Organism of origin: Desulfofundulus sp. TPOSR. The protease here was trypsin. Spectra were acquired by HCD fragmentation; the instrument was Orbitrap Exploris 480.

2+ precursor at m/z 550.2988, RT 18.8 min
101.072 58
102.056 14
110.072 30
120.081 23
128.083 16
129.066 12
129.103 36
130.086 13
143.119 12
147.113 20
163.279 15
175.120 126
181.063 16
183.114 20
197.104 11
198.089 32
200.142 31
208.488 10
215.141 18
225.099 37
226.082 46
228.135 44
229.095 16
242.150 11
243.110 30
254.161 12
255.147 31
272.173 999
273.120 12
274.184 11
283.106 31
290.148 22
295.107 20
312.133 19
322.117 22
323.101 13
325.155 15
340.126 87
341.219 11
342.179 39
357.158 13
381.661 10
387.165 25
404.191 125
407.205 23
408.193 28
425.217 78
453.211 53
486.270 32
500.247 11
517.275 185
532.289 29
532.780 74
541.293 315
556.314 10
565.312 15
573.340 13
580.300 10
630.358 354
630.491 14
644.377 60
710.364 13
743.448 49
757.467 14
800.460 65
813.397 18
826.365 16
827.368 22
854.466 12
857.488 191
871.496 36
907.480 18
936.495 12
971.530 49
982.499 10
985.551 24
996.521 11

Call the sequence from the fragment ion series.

The precursor sits at m/z 550.2988 with charge 2+, so the neutral mass is 1098.583 Da.

y ions, from the C-terminus, starting at water plus a proton (19.018):
y1 175.120: +156.102 = R
y2 290.148: +115.028 = D
y3 404.191: +114.043 = N
y4 517.275: +113.084 = L/I
y5 630.358: +113.083 = L/I
y6 743.448: +113.090 = L/I
y7 800.460: +57.012 = G
y8 857.488: +57.028 = G
y9 971.530: +114.042 = N
Between the last y ion and the whole peptide (MH+): 128.06 = Q

The b-ion series, read from the N-terminus, with a start of 1.007 (one proton):
b2 243.110: +242.103 = a gap consistent with N + Q
b ion 357.158: +114.048 = possibly N, or G + G

matched_peptide = QNGGILINDR; calculated_mass = 1098.578 Da. These steps cannot tell L from I.

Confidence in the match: 99%
Assignments:
- a1, 101.072
- y1, 175.120
- internal-IN-CO, 200.142
- b2-H2O, 225.099
- b2-NH3, 226.082
- internal-IN, 228.135
- internal-NGG, 229.095
- b2, 243.110
- y2-NH3, 273.120
- b3-NH3, 283.106
- y2, 290.148
- b4-NH3, 340.126
- internal-LIN, 341.219
- internal-NGGI, 342.179
- b4, 357.158
- y3-NH3, 387.165
- y3, 404.191
- b5-NH3, 453.211
- y9²⁺, 486.270
- y4-NH3, 500.247
- y4, 517.275
- precursor-H2O²⁺, 541.293
- b6-H2O, 565.312
- y5, 630.358
- y6, 743.448
- y7, 800.460
- y8, 857.488
- b9-H2O, 907.480
- y9, 971.530